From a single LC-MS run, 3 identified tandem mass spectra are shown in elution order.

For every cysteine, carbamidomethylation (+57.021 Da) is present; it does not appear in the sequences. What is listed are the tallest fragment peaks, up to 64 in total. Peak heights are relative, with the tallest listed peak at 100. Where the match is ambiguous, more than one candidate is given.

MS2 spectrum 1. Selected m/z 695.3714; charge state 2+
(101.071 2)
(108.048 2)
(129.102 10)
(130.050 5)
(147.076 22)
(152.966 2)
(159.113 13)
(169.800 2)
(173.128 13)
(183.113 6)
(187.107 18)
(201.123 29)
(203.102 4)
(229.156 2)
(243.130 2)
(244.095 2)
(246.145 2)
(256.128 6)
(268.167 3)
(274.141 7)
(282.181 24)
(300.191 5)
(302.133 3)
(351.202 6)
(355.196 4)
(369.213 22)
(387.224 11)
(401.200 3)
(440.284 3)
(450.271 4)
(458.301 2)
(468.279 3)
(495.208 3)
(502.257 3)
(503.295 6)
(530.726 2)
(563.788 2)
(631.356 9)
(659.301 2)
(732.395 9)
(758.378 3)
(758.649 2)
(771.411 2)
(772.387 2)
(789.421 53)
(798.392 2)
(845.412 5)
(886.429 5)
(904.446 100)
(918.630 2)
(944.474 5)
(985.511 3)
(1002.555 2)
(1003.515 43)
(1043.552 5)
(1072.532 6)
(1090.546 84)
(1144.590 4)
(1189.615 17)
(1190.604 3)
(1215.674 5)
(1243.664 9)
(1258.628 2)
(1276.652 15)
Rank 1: LSVSVDGTQRTVQ 99%
Matched intensity: 88% | Neutral mass: 1388.728 Da | Residues the ladder does not order: none
Fragment matches:
- 904.45: y8
- 1090.55: y10
- 789.42: y7
- 1003.52: y9
- 201.12: b2
- 282.18: b3-H2O
- 369.21: b4-H2O
- 147.08: y1
- 187.11: internal SV
- 1189.62: y11
- 1276.65: y12
- 173.13: a2
- 159.11: internal SV-CO
- 387.22: b4
- 1243.66: b12
- 732.40: y6
- 631.36: y5
- 274.14: internal SVS
- 503.30: y4
- 256.13: internal SVS-H2O
- 183.11: b2-H2O
- 1072.53: y10-H2O
- 130.05: y1-NH3
- 1043.55: b10
- 300.19: b3
- 886.43: y8-H2O
- 1215.67: a12
- 1144.59: b11
- 302.13: internal SVD
- 985.51: y9-H2O
- 468.28: b5-H2O
- 502.26: y9(2+)
- 401.20: internal VSVD
- 1258.63: y12-H2O
- 246.15: y2
- 772.39: y7-NH3
- 771.41: y7-H2O
- 101.07: Imm-Q

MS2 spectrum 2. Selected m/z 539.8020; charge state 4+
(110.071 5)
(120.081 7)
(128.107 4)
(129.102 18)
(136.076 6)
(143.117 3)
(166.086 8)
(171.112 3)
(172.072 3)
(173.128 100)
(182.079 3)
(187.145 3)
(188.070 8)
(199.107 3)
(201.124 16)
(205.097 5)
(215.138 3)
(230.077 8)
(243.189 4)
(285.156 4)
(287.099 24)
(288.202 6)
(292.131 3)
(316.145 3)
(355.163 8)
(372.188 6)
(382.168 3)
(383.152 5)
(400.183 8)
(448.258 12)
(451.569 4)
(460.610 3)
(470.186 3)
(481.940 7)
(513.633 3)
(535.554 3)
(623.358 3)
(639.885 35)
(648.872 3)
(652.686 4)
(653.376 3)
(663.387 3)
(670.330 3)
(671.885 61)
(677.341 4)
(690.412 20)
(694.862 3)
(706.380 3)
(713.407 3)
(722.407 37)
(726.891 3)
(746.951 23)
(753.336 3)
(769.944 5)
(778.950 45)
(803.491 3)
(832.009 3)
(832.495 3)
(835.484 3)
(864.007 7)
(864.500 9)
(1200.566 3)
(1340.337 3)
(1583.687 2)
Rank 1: SIDNGLLTPTM[Oxidation]KAKRPELR 99%
Matched intensity: 75% | Neutral mass: 2155.179 Da | Residues the ladder does not order: S1-I2, T10-E17, L18-R19
Fragment matches:
- 173.13: a2
- 671.89: y11(2+)
- 778.95: y13(2+)
- 722.41: y12(2+)
- 639.89: y11-CH4SO(2+)
- 287.10: internal DNG
- 746.95: y13-CH4SO(2+)
- 690.41: y12-CH4SO(2+)
- 201.12: b2
- 448.26: y11(3+)
- 230.08: internal DN
- 400.18: internal IDNG
- 481.94: y12(3+)
- 864.01: y15(2+)
- 288.20: y2
- 769.94: y13-H2O(2+)
- 285.16: internal NGL
- 652.69: y17(3+)
- 187.15: internal LT-CO
- 653.38: y5-NH3
- 172.07: internal NG
- 623.36: y10(2+)
- 803.49: y14-CH4SO(2+)
- 713.41: y12-H2O(2+)
- 470.19: b5-NH3
- 215.14: internal LT
- 316.15: b3
- 143.12: internal GL-CO
- 835.48: y14(2+)
- 199.11: internal TP
- 171.11: internal GL

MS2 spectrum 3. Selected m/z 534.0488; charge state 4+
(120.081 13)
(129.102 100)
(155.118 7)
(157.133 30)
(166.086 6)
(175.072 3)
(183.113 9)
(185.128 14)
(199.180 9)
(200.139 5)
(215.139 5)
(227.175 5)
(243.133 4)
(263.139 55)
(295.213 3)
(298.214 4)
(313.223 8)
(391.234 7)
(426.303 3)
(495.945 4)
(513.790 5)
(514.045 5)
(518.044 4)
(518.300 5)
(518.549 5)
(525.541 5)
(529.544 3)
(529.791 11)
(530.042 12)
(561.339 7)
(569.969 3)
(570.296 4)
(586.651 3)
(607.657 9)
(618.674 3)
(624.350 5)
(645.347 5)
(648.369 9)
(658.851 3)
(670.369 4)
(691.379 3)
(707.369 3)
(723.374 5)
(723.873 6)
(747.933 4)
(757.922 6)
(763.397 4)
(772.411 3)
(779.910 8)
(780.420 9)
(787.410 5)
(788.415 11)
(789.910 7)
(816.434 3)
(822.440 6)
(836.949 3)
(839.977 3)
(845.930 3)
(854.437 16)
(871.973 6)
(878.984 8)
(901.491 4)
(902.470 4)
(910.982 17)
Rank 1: KAILEDM[Oxidation]VRLGKDSGLKPF 99%
Matched intensity: 59% | Neutral mass: 2132.166 Da | Residues the ladder does not order: K1-A2, M7-K12, G15-L16
Fragment matches:
- 263.14: y2
- 157.13: internal AI-CO
- 910.98: y16(2+)
- 854.44: y15(2+)
- 185.13: internal AI
- 120.08: Imm-F
- 530.04: p-NH3(4+)+i
- 529.79: p-NH3(4+)
- 607.66: y16(3+)
- 183.11: b2-NH3
- 648.37: y6
- 199.18: internal IL-CO
- 313.22: b3
- 878.98: y16-CH4SO(2+)
- 789.91: y14(2+)
- 391.23: y3
- 561.34: y5
- 166.09: y1
- 822.44: y15-CH4SO(2+)
- 757.92: y14-CH4SO(2+)
- 871.97: b16(2+)
- 200.14: b2
- 215.14: internal LE-CO
- 624.35: b17(3+)
- 645.35: y17(3+)
- 227.18: internal IL
- 763.40: y7
- 902.47: y16-NH3(2+)
- 670.37: b6
- 495.95: b13(3+)
- 243.13: internal LE
- 298.21: internal AIL
- 295.21: b3-H2O
- 569.97: y15(3+)
- 845.93: y15-NH3(2+)
- 426.30: b4
- 529.54: p-H2O(4+)

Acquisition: The sample originates from Homo sapiens. Fragment ions were generated by HCD.